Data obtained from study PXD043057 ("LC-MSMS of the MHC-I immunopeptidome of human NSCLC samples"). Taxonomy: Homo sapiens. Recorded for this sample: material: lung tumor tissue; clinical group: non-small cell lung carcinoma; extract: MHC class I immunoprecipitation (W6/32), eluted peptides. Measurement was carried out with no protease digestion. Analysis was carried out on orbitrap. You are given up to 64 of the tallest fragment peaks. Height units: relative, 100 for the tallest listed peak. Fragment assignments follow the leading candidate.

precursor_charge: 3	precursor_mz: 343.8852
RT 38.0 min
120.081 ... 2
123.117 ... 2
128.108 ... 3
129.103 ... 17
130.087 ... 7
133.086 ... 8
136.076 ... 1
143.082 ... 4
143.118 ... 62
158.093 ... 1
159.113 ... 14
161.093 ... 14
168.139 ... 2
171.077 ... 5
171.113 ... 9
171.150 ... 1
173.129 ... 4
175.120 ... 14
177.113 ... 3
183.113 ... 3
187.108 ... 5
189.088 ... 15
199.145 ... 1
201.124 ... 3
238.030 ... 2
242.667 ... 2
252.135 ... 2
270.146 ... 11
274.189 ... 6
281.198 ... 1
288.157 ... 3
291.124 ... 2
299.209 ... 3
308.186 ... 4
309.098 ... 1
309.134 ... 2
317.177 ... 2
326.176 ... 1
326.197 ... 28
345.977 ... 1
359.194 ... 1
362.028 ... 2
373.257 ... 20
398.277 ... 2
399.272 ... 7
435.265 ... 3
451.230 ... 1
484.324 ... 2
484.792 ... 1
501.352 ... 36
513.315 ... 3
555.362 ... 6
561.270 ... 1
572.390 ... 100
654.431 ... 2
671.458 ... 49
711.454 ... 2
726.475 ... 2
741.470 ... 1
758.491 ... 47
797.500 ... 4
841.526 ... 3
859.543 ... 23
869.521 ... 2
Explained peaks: [(175.120, "y1 +R"), (274.189, "y2 +V"), (373.257, "y3 +V"), (501.352, "y4 +K"), (572.390, "y5 +A"), (671.458, "y6 +V"), (758.491, "y7 +S"), (859.543, "y8 +T"), (171.113, "b2 +AV"), (359.194, "b4 +TS"), (158.093, "y1-17"), (484.324, "y4-17"), (242.667, "y4-17^2"), (555.362, "y5-17"), (654.431, "y6-17"), (741.470, "y7-17"), (841.526, "y8-18"), (143.118, "a2"), (159.113, "internal-SV-28"), (161.093, "internal-TS-28"), (171.077, "internal-TS-18"), (171.150, "internal-VV-28"), (173.129, "internal-VT-28"), (183.113, "internal-VT-18"), (187.108, "internal-SV"), (189.088, "internal-TS"), (199.145, "internal-VV"), (201.124, "internal-VT"), (270.146, "internal-VTS-18"), (288.157, "internal-VTS"), (299.209, "internal-VAK"), (398.277, "internal-VAKV")]
What it could be:
  AVTSVAKVVR - 0.99
PTMs: none
Molecular formula: C45H84N14O13
Calculated monoisotopic mass: 1028.6342 Da
Explained intensity: 79%
Species: Homo sapiens
Order not shown by the fragments: A1-V2